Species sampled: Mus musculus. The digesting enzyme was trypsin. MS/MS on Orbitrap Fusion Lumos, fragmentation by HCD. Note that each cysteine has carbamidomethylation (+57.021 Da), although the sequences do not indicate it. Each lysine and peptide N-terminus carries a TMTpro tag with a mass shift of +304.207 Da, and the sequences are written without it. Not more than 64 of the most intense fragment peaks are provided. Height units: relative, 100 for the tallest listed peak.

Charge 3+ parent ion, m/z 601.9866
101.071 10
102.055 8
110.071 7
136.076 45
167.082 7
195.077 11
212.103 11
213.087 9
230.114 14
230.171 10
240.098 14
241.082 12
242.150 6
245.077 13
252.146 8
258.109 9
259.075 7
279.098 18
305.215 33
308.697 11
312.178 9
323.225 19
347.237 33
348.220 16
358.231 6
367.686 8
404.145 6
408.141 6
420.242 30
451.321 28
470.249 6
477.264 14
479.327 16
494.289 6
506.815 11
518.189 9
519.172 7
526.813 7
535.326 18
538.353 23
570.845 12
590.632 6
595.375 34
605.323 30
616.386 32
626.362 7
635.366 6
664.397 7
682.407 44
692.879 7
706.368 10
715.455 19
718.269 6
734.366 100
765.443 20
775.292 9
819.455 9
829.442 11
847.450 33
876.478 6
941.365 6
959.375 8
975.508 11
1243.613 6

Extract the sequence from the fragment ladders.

For precursor m/z 601.9866 and charge 3+: neutral mass 1802.938 Da.

y series, C-terminal residue first, counted from water plus a proton (19.018):
y1 451.321: +432.303 = K(+304.21)
y2 538.353: +87.032 = S
y3 595.375: +57.022 = G
y4 682.407: +87.032 = S
y5 829.442: +147.035 = M(+15.99)
End of the y ladder to MH+: 974.50 = a stretch that the mass alone does not identify

The b ladder begins at 1.007 (a proton) and is read from the N-terminus:
b1 420.242: +419.235 = possibly D, after taking off the terminal +304.21
b2 477.264: +57.022 = G
b3 605.323: +128.059 = Q
b4 734.366: +129.043 = E
b5 847.450: +113.084 = L/I
b6 975.508: +128.058 = Q

From these steps alone: <419.235>GQELQM[+15.9949]SGSK. Leu and Ile weigh the same, so both are written L.

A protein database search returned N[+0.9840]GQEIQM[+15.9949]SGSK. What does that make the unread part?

Gap 419.235 -> [+304.2071]-N[+0.9840] (419.234)
Total: 1802.933 Da calculated, 1802.938 Da from the precursor.

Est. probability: 99%
Peaks accounted for: 101.071 immonium Q, 102.055 immonium E, 305.215 whole tag, 420.242 b1, 451.321 y1, 470.249 y6-18(2+), 477.264 b2, 538.353 y2, 595.375 y3, 605.323 b3, 664.397 y4-18, 682.407 y4, 706.368 a4, 734.366 b4, 765.443 y5-64, 819.455 a5, 829.442 y5, 847.450 b5, 975.508 b6